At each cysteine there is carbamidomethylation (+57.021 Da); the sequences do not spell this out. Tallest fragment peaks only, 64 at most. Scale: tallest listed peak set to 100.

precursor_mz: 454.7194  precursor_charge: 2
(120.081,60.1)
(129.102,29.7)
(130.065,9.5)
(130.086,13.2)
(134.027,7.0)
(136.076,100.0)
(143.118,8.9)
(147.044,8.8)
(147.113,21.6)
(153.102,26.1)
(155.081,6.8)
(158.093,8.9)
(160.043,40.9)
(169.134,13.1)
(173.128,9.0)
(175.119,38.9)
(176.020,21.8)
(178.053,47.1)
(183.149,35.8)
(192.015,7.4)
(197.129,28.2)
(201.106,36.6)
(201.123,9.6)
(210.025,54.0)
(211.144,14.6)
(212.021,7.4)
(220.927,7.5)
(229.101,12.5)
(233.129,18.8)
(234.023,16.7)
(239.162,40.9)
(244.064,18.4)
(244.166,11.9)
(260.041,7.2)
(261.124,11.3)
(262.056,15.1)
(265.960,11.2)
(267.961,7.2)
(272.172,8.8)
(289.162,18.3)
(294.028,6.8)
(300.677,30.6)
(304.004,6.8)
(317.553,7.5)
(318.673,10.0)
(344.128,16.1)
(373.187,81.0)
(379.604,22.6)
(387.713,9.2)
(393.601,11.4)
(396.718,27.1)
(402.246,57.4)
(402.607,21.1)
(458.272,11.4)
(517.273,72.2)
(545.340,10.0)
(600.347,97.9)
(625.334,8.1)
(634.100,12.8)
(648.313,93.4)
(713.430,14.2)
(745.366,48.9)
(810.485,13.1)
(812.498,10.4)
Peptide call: YPMDLGGR
Conf.: very strong
Mods: none
Elemental formula: C39H61N11O12S
Calculated monoisotopic mass: 907.4222 Da
Error: +2.3 ppm
Share of listed intensity explained: 36%
Bonds covered: 6 of 7
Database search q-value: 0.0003
Source protein: Derlin-1 (DERL1, Q9BUN8)
Protein positions: 190-197
Organism: Homo sapiens
Residues whose order the peaks leave open: none
Labelled peaks:
- imm. Y, 136.076
- y6, 648.313
- y7++, 373.187
- y5, 517.273
- y4, 402.246
- y7, 745.366
- y1, 175.119
- a2, 233.129
- y3, 289.162
- internal PMD, 344.128
- b2, 261.124
- y1-NH3, 158.093

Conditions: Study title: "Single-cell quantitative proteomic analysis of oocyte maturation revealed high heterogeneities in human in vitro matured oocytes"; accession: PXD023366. Source organism: Homo sapiens. Conditions of this sample: material: oocyte (single cell); time: metaphase II; treatment: in vitro maturation. Proteins were subjected to digestion with trypsin. The peptide ions were fragmented by HCD; the mass spectrometer was Q Exactive HF.